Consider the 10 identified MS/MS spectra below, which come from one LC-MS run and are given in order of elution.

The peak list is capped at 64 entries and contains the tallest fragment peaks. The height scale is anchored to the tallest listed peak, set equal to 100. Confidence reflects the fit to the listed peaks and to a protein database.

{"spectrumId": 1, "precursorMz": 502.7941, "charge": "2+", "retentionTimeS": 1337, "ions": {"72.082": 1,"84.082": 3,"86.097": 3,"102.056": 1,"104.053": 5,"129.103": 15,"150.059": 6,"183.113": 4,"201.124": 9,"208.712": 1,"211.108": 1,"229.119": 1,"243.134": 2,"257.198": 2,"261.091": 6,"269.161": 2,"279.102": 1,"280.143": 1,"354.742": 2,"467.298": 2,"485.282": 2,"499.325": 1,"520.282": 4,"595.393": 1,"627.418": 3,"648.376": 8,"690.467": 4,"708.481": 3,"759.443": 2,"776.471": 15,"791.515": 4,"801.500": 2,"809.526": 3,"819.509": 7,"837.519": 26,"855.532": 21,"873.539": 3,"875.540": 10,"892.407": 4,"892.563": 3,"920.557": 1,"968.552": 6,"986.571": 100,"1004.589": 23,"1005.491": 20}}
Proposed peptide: EVKKKLEM, probability 0.99
Modifications: none | Matched intensity: 45% | Residues whose order the peaks leave open: K5-L6
Marked peaks: 150.06 -> y1 | 279.10 -> y2 | 520.28 -> y4 | 648.38 -> y5 | 776.47 -> y6 | 875.54 -> y7 | 229.12 -> b2 | 855.53 -> b7 | 261.09 -> y2-H2O | 759.44 -> y6-NH3 | 211.11 -> b2-H2O | 467.30 -> b4-H2O | 595.39 -> b5-H2O | 708.48 -> b6-H2O | 354.74 -> b6-H2O++ | 837.52 -> b7-H2O | 102.06 -> a1 | 201.12 -> a2 | 1004.59 -> p | 499.33 -> internal KKLE | 72.08 -> immonium V | 84.08 -> immonium K-NH3 | 86.10 -> immonium L/I | 104.05 -> immonium M

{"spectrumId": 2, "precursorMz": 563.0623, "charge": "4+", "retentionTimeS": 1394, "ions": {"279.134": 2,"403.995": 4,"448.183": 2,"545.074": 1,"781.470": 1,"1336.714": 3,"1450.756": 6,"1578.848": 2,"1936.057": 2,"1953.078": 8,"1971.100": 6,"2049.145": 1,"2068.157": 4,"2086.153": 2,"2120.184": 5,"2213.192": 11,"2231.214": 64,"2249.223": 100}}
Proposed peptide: EKRKEKNIKRGGNRFEPY, probability 0.90
Modifications: none | Matched intensity: 61% | Residues whose order the peaks leave open: K2-E5, I8-E16
Marked peaks: 279.13 -> y2 | 1336.71 -> y11 | 1450.76 -> y12 | 1578.85 -> y13 | 2120.18 -> y17 | 1971.10 -> b16 | 2068.16 -> b17 | 781.47 -> b6-H2O | 1953.08 -> b16-H2O | 2249.22 -> p

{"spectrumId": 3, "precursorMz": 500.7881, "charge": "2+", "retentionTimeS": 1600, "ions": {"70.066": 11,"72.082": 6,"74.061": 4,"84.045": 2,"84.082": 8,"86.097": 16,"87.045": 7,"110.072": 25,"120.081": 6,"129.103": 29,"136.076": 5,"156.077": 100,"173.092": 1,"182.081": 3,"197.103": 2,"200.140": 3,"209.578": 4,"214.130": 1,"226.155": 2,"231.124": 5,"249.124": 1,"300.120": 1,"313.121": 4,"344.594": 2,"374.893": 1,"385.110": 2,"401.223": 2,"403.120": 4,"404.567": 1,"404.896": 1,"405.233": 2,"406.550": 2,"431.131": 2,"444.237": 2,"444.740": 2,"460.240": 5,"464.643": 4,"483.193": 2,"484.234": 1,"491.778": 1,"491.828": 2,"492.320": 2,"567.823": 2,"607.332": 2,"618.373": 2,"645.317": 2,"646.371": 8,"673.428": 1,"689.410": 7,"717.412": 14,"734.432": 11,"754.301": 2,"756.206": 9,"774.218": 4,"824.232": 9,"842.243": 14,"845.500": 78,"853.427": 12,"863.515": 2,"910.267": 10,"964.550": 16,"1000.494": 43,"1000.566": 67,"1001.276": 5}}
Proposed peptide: GRFTIAAKH, probability 0.90
Modifications: none | Matched intensity: 57% | Residues whose order the peaks leave open: G1-R2, F3-A6
Marked peaks: 156.08 -> y1 | 214.13 -> b2 | 646.37 -> b6 | 717.41 -> b7 | 845.50 -> b8 | 197.10 -> b2-NH3 | 444.24 -> b4-H2O | 618.37 -> a6 | 689.41 -> a7 | 1000.57 -> p | 200.14 -> internal AK | 249.12 -> internal FT | 74.06 -> immonium T | 84.08 -> immonium K-NH3 | 86.10 -> immonium L/I | 110.07 -> immonium H | 120.08 -> immonium F

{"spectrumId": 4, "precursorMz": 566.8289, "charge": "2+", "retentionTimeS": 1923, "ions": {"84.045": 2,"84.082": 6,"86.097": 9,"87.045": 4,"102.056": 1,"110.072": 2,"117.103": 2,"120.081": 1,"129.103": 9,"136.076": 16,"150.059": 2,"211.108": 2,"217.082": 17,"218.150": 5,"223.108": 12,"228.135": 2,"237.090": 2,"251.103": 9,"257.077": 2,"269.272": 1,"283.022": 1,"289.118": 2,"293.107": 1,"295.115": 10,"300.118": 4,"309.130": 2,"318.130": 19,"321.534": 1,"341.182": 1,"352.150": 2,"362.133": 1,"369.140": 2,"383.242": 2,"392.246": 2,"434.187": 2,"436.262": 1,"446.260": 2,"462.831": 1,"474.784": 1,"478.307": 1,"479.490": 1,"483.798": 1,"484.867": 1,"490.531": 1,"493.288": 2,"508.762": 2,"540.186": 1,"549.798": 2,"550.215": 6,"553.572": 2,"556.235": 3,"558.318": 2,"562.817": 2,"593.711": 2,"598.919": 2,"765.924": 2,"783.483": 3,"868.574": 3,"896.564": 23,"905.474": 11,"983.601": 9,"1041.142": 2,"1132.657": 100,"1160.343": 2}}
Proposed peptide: KRLQKELSM, probability 0.85
Modifications: none | Matched intensity: 47% | Residues whose order the peaks leave open: K1-E6
Marked peaks: 150.06 -> y1 | 237.09 -> y2 | 783.48 -> b6 | 392.25 -> b6++ | 896.56 -> b7 | 983.60 -> b8 | 383.24 -> b6-H2O++ | 868.57 -> a7 | 558.32 -> p-NH3++ | 1132.66 -> p | 84.05 -> immonium E-H2O | 84.08 -> immonium K-NH3 | 86.10 -> immonium L/I | 102.06 -> immonium E

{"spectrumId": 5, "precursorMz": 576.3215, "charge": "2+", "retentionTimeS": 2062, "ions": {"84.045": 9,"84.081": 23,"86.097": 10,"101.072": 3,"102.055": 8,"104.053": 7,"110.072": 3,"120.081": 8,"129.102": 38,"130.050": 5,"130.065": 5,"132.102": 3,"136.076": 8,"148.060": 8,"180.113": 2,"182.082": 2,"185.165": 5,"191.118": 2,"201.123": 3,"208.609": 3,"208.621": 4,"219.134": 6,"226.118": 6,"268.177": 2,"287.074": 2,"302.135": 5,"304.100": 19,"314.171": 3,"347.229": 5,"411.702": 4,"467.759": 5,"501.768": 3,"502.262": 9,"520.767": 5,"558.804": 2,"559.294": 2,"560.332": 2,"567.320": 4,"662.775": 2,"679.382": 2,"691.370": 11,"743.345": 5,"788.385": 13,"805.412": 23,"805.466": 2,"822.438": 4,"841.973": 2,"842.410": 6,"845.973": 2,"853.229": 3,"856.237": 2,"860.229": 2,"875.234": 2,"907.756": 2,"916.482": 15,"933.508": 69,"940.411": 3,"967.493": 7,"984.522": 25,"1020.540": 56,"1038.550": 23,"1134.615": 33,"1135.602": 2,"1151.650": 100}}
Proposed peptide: KRQFMNKSL, probability 0.99
Modifications: none | Matched intensity: 43% | Residues whose order the peaks leave open: K1-F4
Marked peaks: 132.10 -> y1 | 219.13 -> y2 | 347.23 -> y3 | 560.33 -> b4 | 691.37 -> b5 | 805.41 -> b6 | 933.51 -> b7 | 1020.54 -> b8 | 201.12 -> y2-H2O | 268.18 -> b2-NH3 | 788.39 -> b6-NH3 | 916.48 -> b7-NH3 | 501.77 -> b8-H2O++ | 502.26 -> b8-NH3++ | 567.32 -> p-H2O++ | 84.05 -> immonium Q-NH3 | 84.08 -> immonium K-NH3 | 86.10 -> immonium L/I | 101.07 -> immonium Q | 104.05 -> immonium M | 120.08 -> immonium F

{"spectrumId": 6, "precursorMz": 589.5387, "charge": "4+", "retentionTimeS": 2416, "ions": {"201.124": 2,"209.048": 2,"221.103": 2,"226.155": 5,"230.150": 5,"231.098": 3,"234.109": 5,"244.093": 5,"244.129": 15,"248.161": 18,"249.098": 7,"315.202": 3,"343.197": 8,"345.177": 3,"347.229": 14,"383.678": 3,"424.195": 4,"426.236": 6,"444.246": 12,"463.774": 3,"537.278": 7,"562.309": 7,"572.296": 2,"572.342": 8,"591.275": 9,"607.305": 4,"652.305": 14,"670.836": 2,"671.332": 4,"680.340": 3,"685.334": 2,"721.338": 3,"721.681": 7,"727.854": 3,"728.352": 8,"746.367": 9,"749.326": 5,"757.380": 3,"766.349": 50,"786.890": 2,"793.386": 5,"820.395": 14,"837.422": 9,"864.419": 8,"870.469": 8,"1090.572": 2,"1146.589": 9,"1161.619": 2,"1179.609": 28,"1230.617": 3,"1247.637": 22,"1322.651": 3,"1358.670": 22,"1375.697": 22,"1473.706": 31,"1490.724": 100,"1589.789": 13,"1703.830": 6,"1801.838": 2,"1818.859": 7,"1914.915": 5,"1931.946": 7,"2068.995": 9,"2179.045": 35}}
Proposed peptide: SAQHLDNVDQTGPKAWKGSTTN, probability 0.99
Modifications: none | Matched intensity: 65% | Residues whose order the peaks leave open: S1-Q3, G12-K14, K17-T20, T21-N22
Marked peaks: 234.11 -> y2 | 607.31 -> y6 | 793.39 -> y7 | 864.42 -> y8 | 1146.59 -> y11 | 1247.64 -> y12 | 1375.70 -> y13 | 1490.72 -> y14 | 1589.79 -> y15 | 1703.83 -> y16 | 1818.86 -> y17 | 1931.95 -> y18 | 2069.00 -> y19 | 424.20 -> b4 | 537.28 -> b5 | 652.31 -> b6 | 766.35 -> b7 | 383.68 -> b7++ | 746.37 -> b14++ | 1230.62 -> y12-NH3 | 1358.67 -> y13-NH3 | 786.89 -> y15-NH3++ | 1801.84 -> y17-NH3 | 1914.92 -> y18-NH3 | 2179.05 -> y20-H2O | 749.33 -> b7-NH3 | 1473.71 -> b14-H2O | 226.16 -> internal PK | 244.09 -> internal DQ

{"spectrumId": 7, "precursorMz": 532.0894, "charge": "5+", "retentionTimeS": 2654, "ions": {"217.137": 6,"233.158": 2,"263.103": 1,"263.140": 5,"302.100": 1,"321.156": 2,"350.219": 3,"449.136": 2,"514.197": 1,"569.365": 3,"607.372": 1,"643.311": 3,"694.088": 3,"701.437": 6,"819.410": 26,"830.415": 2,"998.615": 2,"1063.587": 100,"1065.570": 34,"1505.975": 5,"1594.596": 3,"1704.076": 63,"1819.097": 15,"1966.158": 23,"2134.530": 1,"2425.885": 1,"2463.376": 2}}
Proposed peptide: (ac)-SGDEM(ox)IFDPTMSKKKKKKKKPF, probability 0.85
Modifications: acetylation on the N-terminus and oxidation on M5 | Matched intensity: 36% | Residues whose order the peaks leave open: S1-D3, E4-I6, P9-T10, M11-K20, P21-F22
Marked peaks: 263.14 -> y2 | 1505.98 -> y12 | 1704.08 -> y14 | 1819.10 -> y15 | 1966.16 -> y16 | 302.10 -> b3 | 2463.38 -> y21-CH4SO | 449.14 -> internal GDEM(ox)

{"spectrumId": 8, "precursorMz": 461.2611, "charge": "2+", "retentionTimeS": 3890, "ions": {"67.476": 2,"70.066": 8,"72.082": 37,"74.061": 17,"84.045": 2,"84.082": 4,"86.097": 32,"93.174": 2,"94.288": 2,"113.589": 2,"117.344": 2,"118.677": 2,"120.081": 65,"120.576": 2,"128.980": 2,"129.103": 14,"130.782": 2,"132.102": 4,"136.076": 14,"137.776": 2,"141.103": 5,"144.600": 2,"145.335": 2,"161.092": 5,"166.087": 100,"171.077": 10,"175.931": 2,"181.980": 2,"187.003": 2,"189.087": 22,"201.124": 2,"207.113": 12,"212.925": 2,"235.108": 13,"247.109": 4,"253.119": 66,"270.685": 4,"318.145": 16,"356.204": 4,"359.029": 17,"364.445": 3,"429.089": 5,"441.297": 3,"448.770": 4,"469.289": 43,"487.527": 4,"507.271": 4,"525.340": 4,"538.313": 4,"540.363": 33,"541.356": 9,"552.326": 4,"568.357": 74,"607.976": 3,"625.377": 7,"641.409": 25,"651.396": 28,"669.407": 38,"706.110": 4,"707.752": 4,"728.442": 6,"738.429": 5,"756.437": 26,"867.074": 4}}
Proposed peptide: GRAALVTSF, probability 0.99
Modifications: none | Matched intensity: 77% | Residues whose order the peaks leave open: G1-A4
Marked peaks: 166.09 -> y1 | 253.12 -> y2 | 356.20 -> b4 | 469.29 -> b5 | 568.36 -> b6 | 669.41 -> b7 | 756.44 -> b8 | 235.11 -> y2-H2O | 651.40 -> b7-H2O | 738.43 -> b8-H2O | 441.30 -> a5 | 540.36 -> a6 | 641.41 -> a7 | 728.44 -> a8 | 161.09 -> internal TS-CO | 171.08 -> internal TS-H2O | 189.09 -> internal TS | 201.12 -> internal VT | 72.08 -> immonium V | 74.06 -> immonium T | 86.10 -> immonium L/I | 120.08 -> immonium F

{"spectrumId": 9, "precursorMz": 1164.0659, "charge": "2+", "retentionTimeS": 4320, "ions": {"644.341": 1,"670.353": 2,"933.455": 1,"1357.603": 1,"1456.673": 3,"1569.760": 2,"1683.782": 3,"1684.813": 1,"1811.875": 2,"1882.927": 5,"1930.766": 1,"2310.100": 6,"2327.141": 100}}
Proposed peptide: IIRGDDEEWNEVLNKAGPNAS, probability 0.90
Modifications: none | Matched intensity: 94% | Residues whose order the peaks leave open: I1-D6, E7-E11, G17-S21
Marked peaks: 644.34 -> y7 | 670.35 -> b6 | 1357.60 -> b11 | 1456.67 -> b12 | 1569.76 -> b13 | 1683.78 -> b14 | 1811.88 -> b15 | 1882.93 -> b16 | 933.46 -> b16-NH3++ | 2327.14 -> p

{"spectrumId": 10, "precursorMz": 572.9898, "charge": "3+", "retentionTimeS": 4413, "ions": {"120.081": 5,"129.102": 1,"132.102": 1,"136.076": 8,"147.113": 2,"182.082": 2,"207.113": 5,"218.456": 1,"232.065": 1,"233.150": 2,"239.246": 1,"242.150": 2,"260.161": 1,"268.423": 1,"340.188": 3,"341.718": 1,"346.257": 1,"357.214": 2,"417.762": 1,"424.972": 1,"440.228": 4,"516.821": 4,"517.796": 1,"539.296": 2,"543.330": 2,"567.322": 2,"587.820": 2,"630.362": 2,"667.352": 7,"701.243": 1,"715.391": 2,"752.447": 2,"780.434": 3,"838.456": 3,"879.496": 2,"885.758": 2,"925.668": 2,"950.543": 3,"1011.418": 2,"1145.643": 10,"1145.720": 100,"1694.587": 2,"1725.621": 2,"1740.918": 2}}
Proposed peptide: RGPEVQLVAHSPWLK, probability 0.99
Modifications: none | Matched intensity: 15% | Residues whose order the peaks leave open: R1-E4, P12-L14
Marked peaks: 147.11 -> y1 | 543.33 -> y4 | 630.36 -> y5 | 838.46 -> y7 | 440.23 -> b4 | 539.30 -> b5 | 667.35 -> b6 | 780.43 -> b7 | 950.54 -> b9 | 587.82 -> b11++ | 129.10 -> y1-H2O | 752.45 -> a7

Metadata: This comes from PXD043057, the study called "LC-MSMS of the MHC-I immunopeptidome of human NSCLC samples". Derived from Homo sapiens. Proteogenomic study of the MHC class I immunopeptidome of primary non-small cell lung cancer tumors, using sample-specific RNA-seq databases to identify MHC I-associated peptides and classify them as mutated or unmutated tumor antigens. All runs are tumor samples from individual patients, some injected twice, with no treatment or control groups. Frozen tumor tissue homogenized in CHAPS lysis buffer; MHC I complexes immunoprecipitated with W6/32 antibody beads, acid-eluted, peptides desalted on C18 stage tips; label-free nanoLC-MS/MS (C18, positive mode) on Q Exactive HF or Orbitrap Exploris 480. Sample conditions: material: lung tumor tissue; clinical group: non-small cell lung carcinoma; extract: MHC class I immunoprecipitation (W6/32), eluted peptides. The spectra come from peptides that were not subjected to protease digestion.